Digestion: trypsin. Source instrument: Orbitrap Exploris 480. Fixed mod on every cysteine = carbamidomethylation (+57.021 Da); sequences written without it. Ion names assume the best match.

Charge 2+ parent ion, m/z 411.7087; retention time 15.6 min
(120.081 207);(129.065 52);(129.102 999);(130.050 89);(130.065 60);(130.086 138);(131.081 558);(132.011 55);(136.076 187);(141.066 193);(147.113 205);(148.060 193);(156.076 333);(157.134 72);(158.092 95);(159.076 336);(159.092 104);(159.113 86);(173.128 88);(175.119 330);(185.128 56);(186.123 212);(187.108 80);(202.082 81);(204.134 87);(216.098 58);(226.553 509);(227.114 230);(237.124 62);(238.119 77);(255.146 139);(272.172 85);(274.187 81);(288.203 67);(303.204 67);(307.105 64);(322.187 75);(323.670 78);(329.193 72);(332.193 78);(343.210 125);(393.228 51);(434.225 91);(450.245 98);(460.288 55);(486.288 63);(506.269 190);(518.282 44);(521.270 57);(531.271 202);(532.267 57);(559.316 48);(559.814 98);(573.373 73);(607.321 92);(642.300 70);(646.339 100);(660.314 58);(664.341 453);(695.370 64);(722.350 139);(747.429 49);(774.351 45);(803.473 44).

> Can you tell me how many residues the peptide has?
8 residues in total.

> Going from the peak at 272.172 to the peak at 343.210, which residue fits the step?
For a gap of 71.038, the match is alanine (A), with residue mass 71.037.

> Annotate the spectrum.
mz,ion
175.119,y1+
272.172,y2+
343.210,y3+
506.269,y4+
607.321,y5+
664.341,y6+
159.076,b2+
216.098,b3+
158.092,y1-NH3+
255.146,y2-NH3+
646.339,y6-H2O+
323.670,y6-H2O++
141.066,b2-H2O+
131.081,a2+
136.076,Imm-Y

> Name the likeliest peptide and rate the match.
{"SAGTYAPR": "confident, 99%"}

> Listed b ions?
b2 and b3.